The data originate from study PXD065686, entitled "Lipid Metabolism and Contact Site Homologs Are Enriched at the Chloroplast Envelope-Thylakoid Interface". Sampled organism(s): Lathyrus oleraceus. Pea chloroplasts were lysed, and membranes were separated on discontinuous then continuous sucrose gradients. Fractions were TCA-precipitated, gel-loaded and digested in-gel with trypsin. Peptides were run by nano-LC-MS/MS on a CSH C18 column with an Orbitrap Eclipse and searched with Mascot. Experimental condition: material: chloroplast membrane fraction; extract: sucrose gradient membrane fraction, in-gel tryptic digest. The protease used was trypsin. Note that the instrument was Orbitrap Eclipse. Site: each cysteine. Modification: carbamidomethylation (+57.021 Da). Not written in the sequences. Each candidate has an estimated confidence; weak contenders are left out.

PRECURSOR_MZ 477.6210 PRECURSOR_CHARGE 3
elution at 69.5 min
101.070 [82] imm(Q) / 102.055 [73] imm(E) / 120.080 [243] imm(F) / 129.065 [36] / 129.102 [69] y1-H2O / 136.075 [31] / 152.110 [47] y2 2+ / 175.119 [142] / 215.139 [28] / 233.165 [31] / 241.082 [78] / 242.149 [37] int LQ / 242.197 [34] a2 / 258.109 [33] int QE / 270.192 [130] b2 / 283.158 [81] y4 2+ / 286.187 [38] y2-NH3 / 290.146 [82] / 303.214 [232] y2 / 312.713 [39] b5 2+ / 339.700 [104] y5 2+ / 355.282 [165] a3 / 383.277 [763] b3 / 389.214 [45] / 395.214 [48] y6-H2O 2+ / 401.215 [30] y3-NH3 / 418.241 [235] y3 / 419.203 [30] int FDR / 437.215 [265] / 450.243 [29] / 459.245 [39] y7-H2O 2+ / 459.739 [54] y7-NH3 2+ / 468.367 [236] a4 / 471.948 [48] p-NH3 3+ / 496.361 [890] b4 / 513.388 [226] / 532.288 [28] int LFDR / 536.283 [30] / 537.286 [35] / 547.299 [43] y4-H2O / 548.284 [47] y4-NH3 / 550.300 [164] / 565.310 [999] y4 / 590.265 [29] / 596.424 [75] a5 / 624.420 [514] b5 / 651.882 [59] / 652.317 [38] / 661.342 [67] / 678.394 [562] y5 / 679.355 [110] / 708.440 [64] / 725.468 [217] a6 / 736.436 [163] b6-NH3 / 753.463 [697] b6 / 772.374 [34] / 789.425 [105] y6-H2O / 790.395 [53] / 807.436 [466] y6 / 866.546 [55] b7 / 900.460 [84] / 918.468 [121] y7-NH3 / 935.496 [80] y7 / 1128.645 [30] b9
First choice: RIILQELFDRK
Estimated confidence: 99%
Other candidates: none found
Theoretical neutral mass: 1429.8405 Da
Intensity explained: 82%
Cleavages seen: 8 of 10
Neutral mass: 1429.841 Da
Stretches of unproven order: R1-I2, R10-K11